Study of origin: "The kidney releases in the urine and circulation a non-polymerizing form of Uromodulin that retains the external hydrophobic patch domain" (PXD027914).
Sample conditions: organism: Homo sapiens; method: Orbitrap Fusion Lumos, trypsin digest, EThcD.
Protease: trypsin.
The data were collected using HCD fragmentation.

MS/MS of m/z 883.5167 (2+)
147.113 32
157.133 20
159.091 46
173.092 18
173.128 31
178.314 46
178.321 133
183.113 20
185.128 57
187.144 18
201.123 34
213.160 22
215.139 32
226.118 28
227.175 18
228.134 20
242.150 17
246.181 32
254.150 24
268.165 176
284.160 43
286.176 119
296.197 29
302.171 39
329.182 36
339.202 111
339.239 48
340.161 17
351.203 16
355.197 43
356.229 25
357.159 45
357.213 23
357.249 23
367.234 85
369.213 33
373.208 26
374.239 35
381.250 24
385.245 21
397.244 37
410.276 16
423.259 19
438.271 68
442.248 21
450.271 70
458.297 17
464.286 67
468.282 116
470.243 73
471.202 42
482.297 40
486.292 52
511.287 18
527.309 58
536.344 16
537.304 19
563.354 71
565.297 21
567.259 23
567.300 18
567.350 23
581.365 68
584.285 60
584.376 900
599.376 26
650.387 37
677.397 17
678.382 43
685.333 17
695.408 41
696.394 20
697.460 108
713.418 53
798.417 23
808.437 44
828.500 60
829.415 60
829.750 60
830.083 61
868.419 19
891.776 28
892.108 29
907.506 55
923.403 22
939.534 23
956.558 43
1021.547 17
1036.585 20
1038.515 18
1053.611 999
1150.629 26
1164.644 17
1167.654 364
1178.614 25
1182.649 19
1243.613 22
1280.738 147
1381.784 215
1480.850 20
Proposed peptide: LATVTLNPQMIPLQVK - 70%; alternatively LATVTLNPQMLPLNIK - 30%
Fragment ions (top candidate):
- 147.113: y1
- 157.133: a2
- 173.092: internal AT
- 173.128: internal TV-CO
- 183.113: internal TV-H2O
- 185.128: b2
- 187.144: internal TL-CO
- 201.123: internal TV
- 215.139: internal TL
- 226.118: internal PQ
- 228.134: internal LN
- 242.150: internal LQ
- 246.181: y2
- 268.165: b3-H2O
- 284.160: internal TVT-H2O
- 286.176: b3
- 302.171: internal TVT
- 329.182: internal TLN
- 339.202: internal PLQ
- 340.161: internal NPQ
- 356.229: y3-H2O
- 357.159: internal PQM
- 357.213: y3-NH3
- 357.249: a4
- 367.234: b4-H2O
- 373.208: internal ATVT
- 374.239: y3
- 385.245: b4
- 438.271: internal PLQV
- 458.297: a5
- 468.282: b5-H2O
- 470.243: internal PQMI
- 471.202: internal NPQM
- 486.292: b5
- 527.309: y9++
- 567.350: y5-NH3
- 581.365: b6-H2O
- 584.376: y5
- 599.376: b6
- 695.408: b7-H2O
- 696.394: b7-NH3
- 697.460: y6
- 713.418: b7
- 828.500: y7
- 939.534: y8-NH3
- 956.558: y8
- 1036.585: y9-NH3
- 1053.611: y9
- 1150.629: y10-NH3
- 1164.644: b11-H2O
- 1167.654: y10
- 1182.649: b11
- 1280.738: y11
- 1381.784: y12
- 1480.850: y13